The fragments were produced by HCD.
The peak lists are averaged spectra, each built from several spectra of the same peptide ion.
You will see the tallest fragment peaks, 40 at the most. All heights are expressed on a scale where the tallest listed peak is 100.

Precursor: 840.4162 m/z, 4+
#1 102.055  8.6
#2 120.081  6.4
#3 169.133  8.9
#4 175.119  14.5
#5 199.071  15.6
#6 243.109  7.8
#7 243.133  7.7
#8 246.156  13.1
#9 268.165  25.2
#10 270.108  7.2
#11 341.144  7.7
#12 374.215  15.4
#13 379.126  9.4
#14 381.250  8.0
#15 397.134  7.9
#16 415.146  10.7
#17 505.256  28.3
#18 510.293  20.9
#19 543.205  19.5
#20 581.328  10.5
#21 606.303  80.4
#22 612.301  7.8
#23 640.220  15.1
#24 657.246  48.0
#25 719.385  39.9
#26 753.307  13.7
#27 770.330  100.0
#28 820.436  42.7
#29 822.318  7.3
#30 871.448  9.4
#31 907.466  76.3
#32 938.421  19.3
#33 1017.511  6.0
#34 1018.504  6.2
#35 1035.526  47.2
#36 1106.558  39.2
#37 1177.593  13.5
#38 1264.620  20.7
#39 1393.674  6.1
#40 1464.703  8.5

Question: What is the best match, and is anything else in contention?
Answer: Q(-17.03)SSEQNLSVPVALEAASSIAESAAQSTITMQAR, 99%

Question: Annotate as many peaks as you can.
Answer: 102.055 immonium E, 175.119 y1, 199.071 b2, 243.109 int QN, 243.133 int LE, 246.156 y2, 268.165 int PVA, 374.215 y3, 381.250 int PVAL, 397.134 b4-H2O, 415.146 b4, 505.256 y4, 510.293 int PVALE, 543.205 b5, 581.328 int PVALEA, 606.303 y5, 640.220 b6-NH3, 657.246 b6, 719.385 y6, 753.307 b7-NH3, 770.330 b7, 820.436 y7, 907.466 y8, 938.421 b9-H2O, 1017.511 y9-H2O, 1018.504 y9-NH3, 1035.526 y9, 1106.558 y10, 1177.593 y11, 1264.620 y12, 1393.674 y13, 1464.703 y14